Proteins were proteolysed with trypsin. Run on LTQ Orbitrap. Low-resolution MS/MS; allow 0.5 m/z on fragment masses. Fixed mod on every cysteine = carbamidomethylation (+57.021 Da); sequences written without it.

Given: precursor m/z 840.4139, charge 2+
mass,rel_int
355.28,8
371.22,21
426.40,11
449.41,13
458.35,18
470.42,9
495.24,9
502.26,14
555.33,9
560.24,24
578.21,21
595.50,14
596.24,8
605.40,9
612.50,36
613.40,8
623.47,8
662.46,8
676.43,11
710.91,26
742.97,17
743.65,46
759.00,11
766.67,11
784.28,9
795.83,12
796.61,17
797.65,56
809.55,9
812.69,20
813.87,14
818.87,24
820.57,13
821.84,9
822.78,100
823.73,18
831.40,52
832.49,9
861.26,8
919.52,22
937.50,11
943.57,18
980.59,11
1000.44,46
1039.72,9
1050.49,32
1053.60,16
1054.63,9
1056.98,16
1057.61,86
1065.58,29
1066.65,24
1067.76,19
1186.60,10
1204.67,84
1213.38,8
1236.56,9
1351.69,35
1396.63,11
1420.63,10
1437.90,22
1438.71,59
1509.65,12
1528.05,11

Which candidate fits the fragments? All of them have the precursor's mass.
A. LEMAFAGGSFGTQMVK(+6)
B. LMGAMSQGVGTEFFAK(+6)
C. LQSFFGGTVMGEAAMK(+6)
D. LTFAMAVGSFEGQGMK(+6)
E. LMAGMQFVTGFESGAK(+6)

Answer: C, LQSFFGGTVMGEAAMK(+6). Matched ions (b and y): 4 for A, 3 for B, 17 for C, 3 for D and 2 for E.

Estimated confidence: near certain, 99%
Labelled peaks: y3 = 355.28 | y4 = 426.40 | y5 = 555.33 | y6 = 612.50 | y9 = 943.57 | y10 = 1000.44 | y11 = 1057.61 | y12 = 1204.67 | y13 = 1351.69 | y13^2+ = 676.43 | y14 = 1438.71 | b5 = 623.47 | b9 = 937.50 | b14 = 1396.63 | b4-H2O = 458.35 | b5-H2O = 605.40 | b6-H2O = 662.46 | b8-H2O = 820.57 | b9-H2O = 919.52 | b12-H2O = 1236.56 | p-H2O^2+ = 831.40 | y6 13C = 613.40